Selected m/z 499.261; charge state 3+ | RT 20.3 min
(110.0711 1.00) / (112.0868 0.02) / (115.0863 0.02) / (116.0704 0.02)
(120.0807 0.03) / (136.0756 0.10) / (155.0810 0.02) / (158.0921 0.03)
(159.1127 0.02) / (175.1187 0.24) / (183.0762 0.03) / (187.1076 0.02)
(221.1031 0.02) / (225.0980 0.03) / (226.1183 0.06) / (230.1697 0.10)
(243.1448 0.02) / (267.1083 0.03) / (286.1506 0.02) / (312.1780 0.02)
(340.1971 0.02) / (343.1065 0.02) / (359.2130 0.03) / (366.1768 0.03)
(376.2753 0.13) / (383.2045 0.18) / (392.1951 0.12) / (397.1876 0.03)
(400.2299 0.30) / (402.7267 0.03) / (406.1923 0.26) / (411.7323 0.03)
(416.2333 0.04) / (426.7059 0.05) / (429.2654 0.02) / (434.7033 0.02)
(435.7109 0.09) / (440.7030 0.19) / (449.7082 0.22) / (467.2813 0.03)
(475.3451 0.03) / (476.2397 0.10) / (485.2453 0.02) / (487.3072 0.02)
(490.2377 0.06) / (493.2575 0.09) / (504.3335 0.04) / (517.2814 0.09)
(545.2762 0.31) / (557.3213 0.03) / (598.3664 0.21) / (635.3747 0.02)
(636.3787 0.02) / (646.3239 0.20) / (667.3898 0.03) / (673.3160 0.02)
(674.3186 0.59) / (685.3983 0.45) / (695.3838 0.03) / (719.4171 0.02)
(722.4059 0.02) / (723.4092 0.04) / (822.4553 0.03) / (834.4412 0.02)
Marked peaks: 175.1187 = y1, 400.2299 = y3, 598.3664 = y5, 685.3983 = y6, 822.4553 = y7, 411.7323 = y7^2, 359.2130 = b1, 416.2333 = b2, 545.2762 = b3, 674.3186 = b4, 406.1923 = b5^2, 449.7082 = b6^2, 158.0921 = y1-NH3, 286.1506 = y2-NH3, 383.2045 = y3-NH3, 667.3898 = y6-H2O, 402.7267 = y7-H2O^2, 397.1876 = b5-H2O^2, 440.7030 = b6-H2O^2, 490.2377 = b7-H2O^2, 517.2814 = a3, 646.3239 = a4, 493.2575 = precursor-H2O^3, 159.1127 = int SV-CO, 187.1076 = int SV, 225.0980 = int HS, 226.1183 = int PQ, 267.1083 = int EH, 110.0711 = immonium H, 112.0868 = immonium R-NH3, 230.1697 = intact tag
Best hit: (tmt)-EGEEHSVVPQR (high, 99%)
Molecular formula: C60[13C]4H103N18[15N]O22; Explained intensity: 80%; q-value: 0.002; Taxon: Mus musculus; Residues whose order the peaks leave open: P9-Q10

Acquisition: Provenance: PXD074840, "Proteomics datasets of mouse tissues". This one is from Mus musculus. Sample details: strain: C57BL/6N; sex: male and female mixed in TMT set. Proteins were digested with trypsin. Spectra were acquired by HCD fragmentation; the instrument was Orbitrap Exploris 240.